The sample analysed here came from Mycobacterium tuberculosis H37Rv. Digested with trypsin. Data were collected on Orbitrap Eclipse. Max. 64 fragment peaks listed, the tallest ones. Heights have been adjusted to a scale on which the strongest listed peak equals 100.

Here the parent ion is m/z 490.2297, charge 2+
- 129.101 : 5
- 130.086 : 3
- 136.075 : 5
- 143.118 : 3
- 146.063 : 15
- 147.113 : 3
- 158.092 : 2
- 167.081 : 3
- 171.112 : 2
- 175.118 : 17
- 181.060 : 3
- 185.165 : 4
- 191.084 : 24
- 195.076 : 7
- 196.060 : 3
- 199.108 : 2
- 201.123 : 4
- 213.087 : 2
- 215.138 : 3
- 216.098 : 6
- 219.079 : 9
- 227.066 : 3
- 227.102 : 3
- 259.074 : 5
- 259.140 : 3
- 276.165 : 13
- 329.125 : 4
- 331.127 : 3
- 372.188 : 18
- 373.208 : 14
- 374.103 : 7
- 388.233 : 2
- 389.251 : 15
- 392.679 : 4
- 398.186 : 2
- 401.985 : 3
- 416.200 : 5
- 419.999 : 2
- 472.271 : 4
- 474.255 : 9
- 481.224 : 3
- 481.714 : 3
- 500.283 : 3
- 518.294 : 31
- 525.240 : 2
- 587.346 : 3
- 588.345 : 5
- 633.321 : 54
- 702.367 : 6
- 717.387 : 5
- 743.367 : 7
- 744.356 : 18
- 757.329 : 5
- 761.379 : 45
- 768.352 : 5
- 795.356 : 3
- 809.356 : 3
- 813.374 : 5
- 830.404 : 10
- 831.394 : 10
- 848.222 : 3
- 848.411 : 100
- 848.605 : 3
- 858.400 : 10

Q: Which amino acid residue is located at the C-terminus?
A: R (arginine).

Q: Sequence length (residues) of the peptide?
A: 8 amino acid residues.

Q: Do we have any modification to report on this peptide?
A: Nope.

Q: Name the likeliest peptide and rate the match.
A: MSQDELTR
Probability: 99%

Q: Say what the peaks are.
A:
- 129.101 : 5 ?
- 130.086 : 3 ?
- 136.075 : 5 ?
- 143.118 : 3 ?
- 146.063 : 15 ?
- 147.113 : 3 ?
- 158.092 : 2 y1-NH3
- 167.081 : 3 ?
- 171.112 : 2 ?
- 175.118 : 17 y1
- 181.060 : 3 ?
- 185.165 : 4 ?
- 191.084 : 24 a2
- 195.076 : 7 ?
- 196.060 : 3 ?
- 199.108 : 2 ?
- 201.123 : 4 ?
- 213.087 : 2 ?
- 215.138 : 3 internal-LT
- 216.098 : 6 internal-SQ
- 219.079 : 9 b2
- 227.066 : 3 ?
- 227.102 : 3 ?
- 259.074 : 5 ?
- 259.140 : 3 y2-NH3
- 276.165 : 13 y2
- 329.125 : 4 b3-H2O
- 331.127 : 3 internal-SQD
- 372.188 : 18 y6-H2O^2+
- 373.208 : 14 ?
- 374.103 : 7 ?
- 388.233 : 2 ?
- 389.251 : 15 y3
- 392.679 : 4 ?
- 398.186 : 2 ?
- 401.985 : 3 ?
- 416.200 : 5 y7-NH3^2+
- 419.999 : 2 ?
- 472.271 : 4 ?
- 474.255 : 9 ?
- 481.224 : 3 prec-H2O^2+
- 481.714 : 3 prec-NH3^2+
- 500.283 : 3 y4-H2O
- 518.294 : 31 y4
- 525.240 : 2 ?
- 587.346 : 3 ?
- 588.345 : 5 ?
- 633.321 : 54 y5
- 702.367 : 6 ?
- 717.387 : 5 ?
- 743.367 : 7 y6-H2O
- 744.356 : 18 y6-NH3
- 757.329 : 5 ?
- 761.379 : 45 y6
- 768.352 : 5 ?
- 795.356 : 3 ?
- 809.356 : 3 ?
- 813.374 : 5 ?
- 830.404 : 10 y7-H2O
- 831.394 : 10 ?
- 848.222 : 3 ?
- 848.411 : 100 y7
- 848.605 : 3 ?
- 858.400 : 10 ?

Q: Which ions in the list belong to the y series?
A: y1, y2, y3, y4, y5, y6 and y7.